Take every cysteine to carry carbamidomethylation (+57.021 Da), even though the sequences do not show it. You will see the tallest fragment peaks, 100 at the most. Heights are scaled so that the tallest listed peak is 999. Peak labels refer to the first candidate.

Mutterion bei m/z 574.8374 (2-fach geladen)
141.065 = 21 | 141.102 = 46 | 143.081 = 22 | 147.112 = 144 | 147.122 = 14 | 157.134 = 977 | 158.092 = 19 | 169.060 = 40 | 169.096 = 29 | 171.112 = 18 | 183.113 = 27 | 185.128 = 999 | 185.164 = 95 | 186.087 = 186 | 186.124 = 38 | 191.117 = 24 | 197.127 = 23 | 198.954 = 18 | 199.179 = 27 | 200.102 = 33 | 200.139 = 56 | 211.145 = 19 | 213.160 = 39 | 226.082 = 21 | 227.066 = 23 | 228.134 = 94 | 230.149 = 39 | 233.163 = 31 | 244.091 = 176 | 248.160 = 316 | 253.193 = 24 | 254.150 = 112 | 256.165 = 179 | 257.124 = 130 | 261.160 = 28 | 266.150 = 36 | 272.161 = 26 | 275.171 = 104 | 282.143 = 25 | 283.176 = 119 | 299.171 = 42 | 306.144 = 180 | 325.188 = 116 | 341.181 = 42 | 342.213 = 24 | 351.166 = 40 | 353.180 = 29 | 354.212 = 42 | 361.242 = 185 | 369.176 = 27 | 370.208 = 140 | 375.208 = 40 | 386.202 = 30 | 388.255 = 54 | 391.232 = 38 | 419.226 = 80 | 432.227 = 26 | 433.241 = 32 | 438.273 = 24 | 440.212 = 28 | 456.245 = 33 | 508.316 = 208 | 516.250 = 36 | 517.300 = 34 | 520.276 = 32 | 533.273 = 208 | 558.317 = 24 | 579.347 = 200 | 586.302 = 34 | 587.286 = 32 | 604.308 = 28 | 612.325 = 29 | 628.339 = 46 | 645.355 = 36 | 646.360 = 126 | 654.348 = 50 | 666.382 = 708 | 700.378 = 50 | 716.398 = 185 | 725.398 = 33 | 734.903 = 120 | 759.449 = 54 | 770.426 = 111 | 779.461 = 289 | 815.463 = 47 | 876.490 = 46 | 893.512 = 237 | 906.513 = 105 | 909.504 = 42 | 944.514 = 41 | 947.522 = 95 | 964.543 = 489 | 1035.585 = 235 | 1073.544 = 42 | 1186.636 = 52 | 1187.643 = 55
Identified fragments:
185.128,b2
157.134,a2
666.382,y6
964.543,y9
248.160,y2
779.461,y7
893.512,y8
1035.585,y10
508.316,y4
579.347,y5
186.087,int(AN)
361.242,y3
306.144,int(SAF)
256.165,b3
147.112,y1
370.208,b4
257.124,int(AAN)
254.150,int(LSA-H2O)
770.426,b8-H2O
947.522,y9-NH3
228.134,int(NL)
419.226,int(LSAF)
200.139,int(NL-CO)
876.490,y8-NH3
299.171,int(ANL)
230.149,y2-H2O
233.163,int(FI-CO)
386.202,int(ANLS)
353.180,b4-NH3
261.160,int(FI)
272.161,int(LSA)
342.213,a4
143.081,int(AA)
158.092,int(AN-CO)
Peptide: LAANLSAFITK (confidence 0.99)
Mods: none
Precursor error: +0.1 ppm
Matched intensity: 68%
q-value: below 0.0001
Protein's organism: Bdellovibrio bacteriovorus

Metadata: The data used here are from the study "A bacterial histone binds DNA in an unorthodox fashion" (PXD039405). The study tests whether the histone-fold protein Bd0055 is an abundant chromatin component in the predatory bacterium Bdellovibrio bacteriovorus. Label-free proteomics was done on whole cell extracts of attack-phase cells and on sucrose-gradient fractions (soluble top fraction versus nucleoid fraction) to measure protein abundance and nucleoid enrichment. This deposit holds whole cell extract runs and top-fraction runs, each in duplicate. Sample conditions: organism: Bdellovibrio bacteriovorus; material: cells; extract: whole cell extract; method: Q Exactive, HCD, 120 min gradient. The protein sample was treated with trypsin for digestion. Ions fragmented via HCD.